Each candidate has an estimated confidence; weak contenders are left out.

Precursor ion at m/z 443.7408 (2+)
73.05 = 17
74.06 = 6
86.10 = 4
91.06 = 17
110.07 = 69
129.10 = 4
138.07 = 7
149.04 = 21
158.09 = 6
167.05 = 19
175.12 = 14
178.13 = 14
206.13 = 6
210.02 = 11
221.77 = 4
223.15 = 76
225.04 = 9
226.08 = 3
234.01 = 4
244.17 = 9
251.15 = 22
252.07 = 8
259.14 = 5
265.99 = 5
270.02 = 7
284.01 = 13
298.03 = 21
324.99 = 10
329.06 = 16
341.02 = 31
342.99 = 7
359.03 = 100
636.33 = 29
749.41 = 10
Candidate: HISTTATR
Match confidence: 0.90
Not ruled out: -
Modifications: none; Chemical formula: C36H63N13O13; Share of listed intensity explained: 40%; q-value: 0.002; Protein match: Protein translocase subunit SecA (secA, Q04J70); Protein positions: 790-797
Peak assignments: 175.12 y1, 636.33 y6, 749.41 y7, 251.15 b2, 158.09 y1-NH3, 259.14 y2-NH3, 223.15 a2, 74.06 T immonium, 86.10 L/I immonium, 110.07 H immonium

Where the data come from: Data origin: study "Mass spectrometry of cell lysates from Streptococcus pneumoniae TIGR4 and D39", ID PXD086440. Organisms in this study: Streptococcus pneumoniae TIGR4 and Streptococcus pneumoniae D39. Experimental condition: strain: D39; genotype: wild type; material: cell lysate; extract: size-exclusion fractions 4-5, >10 kDa, SDS-PAGE band. Proteins were proteolysed with trypsin. Instrument | Q Exactive HF.